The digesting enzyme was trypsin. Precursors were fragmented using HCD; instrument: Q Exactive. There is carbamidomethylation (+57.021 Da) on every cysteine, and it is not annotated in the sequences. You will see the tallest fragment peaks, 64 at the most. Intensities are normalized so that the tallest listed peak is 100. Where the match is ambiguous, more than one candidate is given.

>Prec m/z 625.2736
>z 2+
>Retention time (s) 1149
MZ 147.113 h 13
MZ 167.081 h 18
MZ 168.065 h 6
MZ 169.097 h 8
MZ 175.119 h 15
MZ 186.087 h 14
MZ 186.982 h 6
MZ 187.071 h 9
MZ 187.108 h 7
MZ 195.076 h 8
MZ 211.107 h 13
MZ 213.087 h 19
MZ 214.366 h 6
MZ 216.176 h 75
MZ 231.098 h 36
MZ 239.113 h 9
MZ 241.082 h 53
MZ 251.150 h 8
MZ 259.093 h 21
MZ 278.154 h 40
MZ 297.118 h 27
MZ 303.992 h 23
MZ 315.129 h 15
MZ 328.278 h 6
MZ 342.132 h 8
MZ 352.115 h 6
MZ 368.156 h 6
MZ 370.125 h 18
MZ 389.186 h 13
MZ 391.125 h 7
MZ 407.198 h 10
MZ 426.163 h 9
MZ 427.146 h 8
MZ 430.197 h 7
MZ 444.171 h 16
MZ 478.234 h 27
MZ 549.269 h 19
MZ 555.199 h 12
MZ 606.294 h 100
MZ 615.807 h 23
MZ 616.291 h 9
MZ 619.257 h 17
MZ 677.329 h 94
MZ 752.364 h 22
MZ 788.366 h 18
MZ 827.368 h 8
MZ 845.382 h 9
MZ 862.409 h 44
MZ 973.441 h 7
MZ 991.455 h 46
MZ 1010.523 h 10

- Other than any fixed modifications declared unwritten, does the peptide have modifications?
  No modifications to list.

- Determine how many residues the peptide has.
  Length: 12 residues.

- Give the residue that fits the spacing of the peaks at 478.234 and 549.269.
  The observed gap, 71.035, agrees with the residue mass of alanine (A), 71.037.

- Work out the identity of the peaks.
  y6 606.29; y7 677.33; b2-H2O 241.08; y10 991.46; y9 862.41; y2 278.15; a2 231.10; y4 478.23; internal EGQ-H2O 297.12; b2 259.09; y5 549.27; b3-H2O 370.13; y8-NH3 788.37; internal EEGQ 444.17; internal EGQ 315.13; internal GQ 186.09; y1 147.11; y3-H2O 389.19; y3 407.20; internal EG 187.07; y9-NH3 845.38; b4-H2O 427.15; y10-H2O 973.44

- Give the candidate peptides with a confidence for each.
    EEEGQAGAAEMK, firm, 99%